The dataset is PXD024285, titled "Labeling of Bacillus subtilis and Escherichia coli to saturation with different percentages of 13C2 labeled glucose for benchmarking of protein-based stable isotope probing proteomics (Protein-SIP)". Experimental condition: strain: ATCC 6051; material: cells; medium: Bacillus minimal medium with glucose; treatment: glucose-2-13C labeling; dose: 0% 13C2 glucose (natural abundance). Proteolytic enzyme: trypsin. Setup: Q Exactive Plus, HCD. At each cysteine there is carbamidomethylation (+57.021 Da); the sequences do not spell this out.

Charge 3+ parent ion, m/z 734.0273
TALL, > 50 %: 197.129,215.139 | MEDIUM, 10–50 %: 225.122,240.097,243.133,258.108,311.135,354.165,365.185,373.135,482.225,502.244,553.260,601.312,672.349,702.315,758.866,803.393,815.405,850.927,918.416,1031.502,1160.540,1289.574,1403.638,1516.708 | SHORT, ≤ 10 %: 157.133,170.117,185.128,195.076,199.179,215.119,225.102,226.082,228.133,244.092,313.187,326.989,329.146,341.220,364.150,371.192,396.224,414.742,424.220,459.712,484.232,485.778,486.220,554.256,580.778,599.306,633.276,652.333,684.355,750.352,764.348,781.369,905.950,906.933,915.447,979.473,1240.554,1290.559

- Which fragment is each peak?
  - 365.185: y(3)
- 502.244: y(4)
- 601.312: y(5)
- 672.349: y(6)
- 803.393: y(7)
- 918.416: y(8)
- 459.712: y(8)^2
- 1031.502: y(9)
- 1160.540: y(10)
- 580.778: y(10)^2
- 1289.574: y(11)
- 1403.638: y(12)
- 702.315: y(12)^2
- 1516.708: y(13)
- 758.866: y(13)^2
- 815.405: y(14)^2
- 850.927: y(15)^2
- 979.473: y(17)^2
- 243.133: b(2)
- 684.355: b(6)
- 484.232: y(4)-18
- 750.352: y(13)-17^2
- 905.950: y(16)-18^2
- 225.122: b(2)-18
- 354.165: b(3)-18
- 482.225: b(4)-18
- 553.260: b(5)-18
- 215.139: a(2)
- 157.133: int. AL-28
- 185.128: int. AL
- 226.082: int. NE-18
- 228.133: int. LN
- 240.097: int. EQ-18
- 244.092: int. NE
- 258.108: int. EQ
- 311.135: int. EQA-18
- 313.187: int. QAL
- 329.146: int. EQA
- 341.220: int. LLN
- 371.192: int. IEQ
- 373.135: int. NEE
- 486.220: int. LNEE

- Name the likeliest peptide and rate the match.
  EIEQALLNEEIDMAVHSMK (confident, 99%)

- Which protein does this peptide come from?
  Porphobilinogen deaminase (hemC, P16616, Bacillus subtilis), residues 64 to 82.

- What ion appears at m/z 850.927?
  The peak at m/z 850.927 is assigned to y(15)^2, which represents the last 15 residues (ALLNEEIDMAVHSMK), charge 2+.

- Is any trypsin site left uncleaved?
  No site was missed.

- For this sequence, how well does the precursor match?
  Calculated m/z: 734.0257; error: +2.2 ppm.